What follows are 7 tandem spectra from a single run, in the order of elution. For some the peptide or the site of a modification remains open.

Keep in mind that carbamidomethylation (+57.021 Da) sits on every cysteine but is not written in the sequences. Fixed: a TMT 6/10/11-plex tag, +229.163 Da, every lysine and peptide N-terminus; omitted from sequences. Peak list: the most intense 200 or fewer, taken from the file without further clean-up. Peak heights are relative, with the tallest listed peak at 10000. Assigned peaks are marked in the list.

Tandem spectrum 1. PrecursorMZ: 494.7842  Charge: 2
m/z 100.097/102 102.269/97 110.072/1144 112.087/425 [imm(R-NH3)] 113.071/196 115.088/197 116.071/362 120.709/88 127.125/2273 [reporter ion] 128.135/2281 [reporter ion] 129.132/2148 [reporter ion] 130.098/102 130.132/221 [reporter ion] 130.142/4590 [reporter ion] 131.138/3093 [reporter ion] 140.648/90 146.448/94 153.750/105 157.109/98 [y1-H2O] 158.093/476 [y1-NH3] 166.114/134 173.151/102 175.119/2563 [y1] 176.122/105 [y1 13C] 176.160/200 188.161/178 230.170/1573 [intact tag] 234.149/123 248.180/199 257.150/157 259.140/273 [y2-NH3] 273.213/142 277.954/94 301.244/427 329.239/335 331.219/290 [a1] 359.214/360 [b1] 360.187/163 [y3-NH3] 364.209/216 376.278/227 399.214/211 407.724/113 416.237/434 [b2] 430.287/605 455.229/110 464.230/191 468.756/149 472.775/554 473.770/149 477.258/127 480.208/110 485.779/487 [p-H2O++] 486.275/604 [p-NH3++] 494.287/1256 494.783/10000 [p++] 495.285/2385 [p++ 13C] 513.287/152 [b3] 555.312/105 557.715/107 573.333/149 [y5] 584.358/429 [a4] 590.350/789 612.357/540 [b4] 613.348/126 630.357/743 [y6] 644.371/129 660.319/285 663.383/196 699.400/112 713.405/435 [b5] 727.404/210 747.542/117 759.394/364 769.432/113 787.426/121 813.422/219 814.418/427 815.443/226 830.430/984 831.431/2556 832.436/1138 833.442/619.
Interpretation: EGPVTTR
Est. probability: 90%
Monoisotopic mass: 987.5552 Da; Explained intensity: 68%; Species: Gallus gallus

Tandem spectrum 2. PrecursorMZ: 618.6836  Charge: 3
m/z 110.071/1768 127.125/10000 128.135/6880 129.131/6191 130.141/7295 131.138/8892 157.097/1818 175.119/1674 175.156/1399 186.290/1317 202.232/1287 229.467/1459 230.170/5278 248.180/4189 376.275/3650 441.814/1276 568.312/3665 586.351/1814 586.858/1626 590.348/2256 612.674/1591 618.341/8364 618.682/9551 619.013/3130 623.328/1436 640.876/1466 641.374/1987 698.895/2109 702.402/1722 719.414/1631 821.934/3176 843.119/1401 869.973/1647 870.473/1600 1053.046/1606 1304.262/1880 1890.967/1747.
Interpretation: unidentified

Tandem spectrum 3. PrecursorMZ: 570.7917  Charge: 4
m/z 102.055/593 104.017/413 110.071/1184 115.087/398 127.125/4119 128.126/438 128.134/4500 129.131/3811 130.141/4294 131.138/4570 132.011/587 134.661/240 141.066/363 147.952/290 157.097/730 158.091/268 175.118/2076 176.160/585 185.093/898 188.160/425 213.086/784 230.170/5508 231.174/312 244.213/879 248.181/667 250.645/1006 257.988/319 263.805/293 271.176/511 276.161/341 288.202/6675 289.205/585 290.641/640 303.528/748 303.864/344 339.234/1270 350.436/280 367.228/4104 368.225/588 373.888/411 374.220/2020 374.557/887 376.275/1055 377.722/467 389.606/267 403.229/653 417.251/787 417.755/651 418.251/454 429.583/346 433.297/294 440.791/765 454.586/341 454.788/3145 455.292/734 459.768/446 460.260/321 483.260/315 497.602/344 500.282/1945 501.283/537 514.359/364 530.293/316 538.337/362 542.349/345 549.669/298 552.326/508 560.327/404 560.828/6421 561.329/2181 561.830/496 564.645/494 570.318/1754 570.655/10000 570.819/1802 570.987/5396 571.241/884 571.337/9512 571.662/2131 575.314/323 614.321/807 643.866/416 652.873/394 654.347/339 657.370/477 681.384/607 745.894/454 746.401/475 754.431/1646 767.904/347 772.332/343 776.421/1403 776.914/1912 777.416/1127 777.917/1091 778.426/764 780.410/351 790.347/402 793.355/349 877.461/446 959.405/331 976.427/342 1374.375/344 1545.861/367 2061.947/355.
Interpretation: not identified

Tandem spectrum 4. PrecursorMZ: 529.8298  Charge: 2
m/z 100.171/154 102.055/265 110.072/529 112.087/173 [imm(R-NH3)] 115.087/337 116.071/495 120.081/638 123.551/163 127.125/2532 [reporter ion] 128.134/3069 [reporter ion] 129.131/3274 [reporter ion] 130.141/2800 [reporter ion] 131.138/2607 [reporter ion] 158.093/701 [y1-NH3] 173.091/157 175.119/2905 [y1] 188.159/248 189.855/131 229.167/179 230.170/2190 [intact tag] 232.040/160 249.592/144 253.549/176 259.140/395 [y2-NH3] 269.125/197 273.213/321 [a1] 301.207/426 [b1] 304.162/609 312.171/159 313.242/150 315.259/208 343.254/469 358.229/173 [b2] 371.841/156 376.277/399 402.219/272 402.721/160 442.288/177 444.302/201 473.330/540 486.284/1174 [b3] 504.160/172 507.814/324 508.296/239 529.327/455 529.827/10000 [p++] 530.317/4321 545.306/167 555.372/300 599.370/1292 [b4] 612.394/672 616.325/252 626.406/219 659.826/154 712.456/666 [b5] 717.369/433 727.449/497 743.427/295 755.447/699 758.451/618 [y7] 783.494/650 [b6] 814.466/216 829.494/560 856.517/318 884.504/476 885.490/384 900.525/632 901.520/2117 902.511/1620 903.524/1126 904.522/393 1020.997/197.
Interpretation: AGQLLATR
Est. probability: 90%
Monoisotopic mass: 1057.6447 Da; Explained intensity: 59%

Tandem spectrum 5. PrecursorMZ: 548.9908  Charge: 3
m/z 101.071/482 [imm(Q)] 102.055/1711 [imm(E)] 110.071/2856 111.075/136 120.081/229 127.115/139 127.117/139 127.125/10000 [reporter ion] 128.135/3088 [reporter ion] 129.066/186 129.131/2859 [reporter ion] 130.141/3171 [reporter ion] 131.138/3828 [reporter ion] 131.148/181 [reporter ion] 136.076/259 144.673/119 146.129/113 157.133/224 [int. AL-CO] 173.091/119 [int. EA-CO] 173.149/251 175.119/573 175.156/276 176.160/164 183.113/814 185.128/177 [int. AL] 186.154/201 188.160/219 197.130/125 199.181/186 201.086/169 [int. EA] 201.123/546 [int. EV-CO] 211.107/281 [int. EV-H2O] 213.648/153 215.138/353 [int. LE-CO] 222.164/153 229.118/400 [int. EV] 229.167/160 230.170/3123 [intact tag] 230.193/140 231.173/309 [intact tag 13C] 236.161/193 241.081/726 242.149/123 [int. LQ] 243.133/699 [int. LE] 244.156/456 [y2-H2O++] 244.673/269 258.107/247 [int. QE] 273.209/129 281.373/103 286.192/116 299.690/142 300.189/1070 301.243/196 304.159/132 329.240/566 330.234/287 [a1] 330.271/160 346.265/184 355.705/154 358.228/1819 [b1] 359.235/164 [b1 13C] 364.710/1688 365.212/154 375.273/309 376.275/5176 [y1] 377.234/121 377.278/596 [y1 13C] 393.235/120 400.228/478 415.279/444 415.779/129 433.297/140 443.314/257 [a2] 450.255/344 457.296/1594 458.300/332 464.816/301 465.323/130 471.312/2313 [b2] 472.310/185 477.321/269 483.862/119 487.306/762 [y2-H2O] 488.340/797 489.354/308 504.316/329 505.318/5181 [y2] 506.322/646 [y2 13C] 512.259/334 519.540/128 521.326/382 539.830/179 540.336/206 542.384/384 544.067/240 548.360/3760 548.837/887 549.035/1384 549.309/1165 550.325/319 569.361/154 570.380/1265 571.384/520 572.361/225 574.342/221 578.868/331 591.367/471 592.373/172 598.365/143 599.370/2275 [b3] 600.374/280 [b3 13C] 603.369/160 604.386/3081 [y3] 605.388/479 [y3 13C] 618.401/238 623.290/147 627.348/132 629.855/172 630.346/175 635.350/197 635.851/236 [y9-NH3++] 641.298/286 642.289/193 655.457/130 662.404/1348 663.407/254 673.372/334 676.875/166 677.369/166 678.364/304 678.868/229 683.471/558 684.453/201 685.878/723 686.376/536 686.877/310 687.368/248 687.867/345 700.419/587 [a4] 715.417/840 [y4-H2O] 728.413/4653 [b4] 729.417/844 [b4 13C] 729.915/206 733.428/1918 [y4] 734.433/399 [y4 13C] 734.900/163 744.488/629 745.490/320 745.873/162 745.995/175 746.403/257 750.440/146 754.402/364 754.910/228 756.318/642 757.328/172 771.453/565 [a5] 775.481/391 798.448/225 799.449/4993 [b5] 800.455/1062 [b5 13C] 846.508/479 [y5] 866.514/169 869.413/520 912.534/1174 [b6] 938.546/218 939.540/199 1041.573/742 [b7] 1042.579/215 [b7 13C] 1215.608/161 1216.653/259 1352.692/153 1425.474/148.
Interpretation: QLQEALEVEK
Est. probability: 99%
Monoisotopic mass: 1643.9500 Da; Explained intensity: 62%; Species: Gallus gallus

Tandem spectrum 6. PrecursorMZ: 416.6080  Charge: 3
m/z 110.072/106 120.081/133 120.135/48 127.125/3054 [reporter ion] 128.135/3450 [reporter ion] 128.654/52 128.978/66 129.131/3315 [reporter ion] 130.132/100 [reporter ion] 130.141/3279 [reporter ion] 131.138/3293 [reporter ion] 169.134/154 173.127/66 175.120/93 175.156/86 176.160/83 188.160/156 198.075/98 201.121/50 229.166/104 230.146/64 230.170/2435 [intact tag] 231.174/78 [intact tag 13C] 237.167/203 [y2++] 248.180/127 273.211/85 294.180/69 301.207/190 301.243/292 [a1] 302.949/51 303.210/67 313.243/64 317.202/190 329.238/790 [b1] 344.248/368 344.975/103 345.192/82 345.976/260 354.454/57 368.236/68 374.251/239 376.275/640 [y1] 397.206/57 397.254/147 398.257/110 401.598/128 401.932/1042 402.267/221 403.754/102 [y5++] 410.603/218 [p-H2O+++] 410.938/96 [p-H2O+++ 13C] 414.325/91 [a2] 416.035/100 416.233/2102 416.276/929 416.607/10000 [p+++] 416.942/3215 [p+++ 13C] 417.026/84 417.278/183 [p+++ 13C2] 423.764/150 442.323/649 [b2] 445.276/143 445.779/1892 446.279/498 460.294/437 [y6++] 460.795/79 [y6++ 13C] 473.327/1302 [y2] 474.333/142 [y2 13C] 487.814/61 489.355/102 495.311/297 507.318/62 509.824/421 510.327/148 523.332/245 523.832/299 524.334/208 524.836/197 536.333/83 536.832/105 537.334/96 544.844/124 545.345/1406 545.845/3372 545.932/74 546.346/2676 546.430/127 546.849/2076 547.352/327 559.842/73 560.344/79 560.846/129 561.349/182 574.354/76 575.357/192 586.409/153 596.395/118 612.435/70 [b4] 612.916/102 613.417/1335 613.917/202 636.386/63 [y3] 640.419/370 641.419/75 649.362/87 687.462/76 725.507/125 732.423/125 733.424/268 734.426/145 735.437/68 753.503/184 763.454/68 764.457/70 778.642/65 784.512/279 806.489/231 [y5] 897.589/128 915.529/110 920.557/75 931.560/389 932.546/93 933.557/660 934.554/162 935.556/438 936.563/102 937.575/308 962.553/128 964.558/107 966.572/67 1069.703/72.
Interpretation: VLLGYPK
Est. probability: 40%

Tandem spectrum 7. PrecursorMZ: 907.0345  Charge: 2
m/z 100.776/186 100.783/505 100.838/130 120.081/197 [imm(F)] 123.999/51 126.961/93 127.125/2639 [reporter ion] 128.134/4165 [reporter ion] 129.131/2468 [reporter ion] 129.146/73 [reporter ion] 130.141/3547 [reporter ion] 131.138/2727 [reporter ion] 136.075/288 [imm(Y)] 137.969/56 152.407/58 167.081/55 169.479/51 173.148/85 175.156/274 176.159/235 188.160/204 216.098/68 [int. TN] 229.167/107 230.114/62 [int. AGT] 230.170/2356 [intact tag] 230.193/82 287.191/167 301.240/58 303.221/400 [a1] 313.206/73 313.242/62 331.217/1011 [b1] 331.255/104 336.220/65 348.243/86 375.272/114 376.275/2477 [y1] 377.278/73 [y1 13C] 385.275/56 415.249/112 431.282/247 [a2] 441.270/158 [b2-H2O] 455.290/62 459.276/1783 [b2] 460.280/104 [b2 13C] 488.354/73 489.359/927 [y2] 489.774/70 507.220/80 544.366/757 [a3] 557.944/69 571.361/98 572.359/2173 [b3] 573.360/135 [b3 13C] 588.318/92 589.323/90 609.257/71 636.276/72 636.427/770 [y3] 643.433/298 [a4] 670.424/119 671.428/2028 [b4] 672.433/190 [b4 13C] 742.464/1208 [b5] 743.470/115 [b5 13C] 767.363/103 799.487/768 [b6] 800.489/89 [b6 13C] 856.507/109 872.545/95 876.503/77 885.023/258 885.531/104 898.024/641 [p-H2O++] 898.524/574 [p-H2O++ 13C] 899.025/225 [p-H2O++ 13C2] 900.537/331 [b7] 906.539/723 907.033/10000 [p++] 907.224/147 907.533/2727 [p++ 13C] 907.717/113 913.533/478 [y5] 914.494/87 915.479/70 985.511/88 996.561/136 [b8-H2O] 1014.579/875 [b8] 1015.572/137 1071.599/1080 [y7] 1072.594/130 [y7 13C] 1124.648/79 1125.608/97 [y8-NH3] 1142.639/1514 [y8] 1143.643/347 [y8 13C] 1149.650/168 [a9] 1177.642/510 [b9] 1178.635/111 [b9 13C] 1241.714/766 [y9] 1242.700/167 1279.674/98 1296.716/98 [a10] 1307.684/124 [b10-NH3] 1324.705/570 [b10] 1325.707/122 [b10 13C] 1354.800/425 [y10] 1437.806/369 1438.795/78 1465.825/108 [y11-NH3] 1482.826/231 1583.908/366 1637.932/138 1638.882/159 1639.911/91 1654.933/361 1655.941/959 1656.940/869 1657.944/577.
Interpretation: TQLVAGTNYFIK
Est. probability: 99%
Monoisotopic mass: 1812.0551 Da; Explained intensity: 84%; Species: Gallus gallus

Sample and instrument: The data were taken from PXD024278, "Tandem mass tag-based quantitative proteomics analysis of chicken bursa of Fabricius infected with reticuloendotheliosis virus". The biological material was derived from Gallus gallus. Conditions of this sample: strain: specific-pathogen-free chicken; material: bursa of Fabricius; fraction: 5. Enzyme used for proteolysis: trypsin. Data were collected with HCD fragmentation on Q Exactive Plus.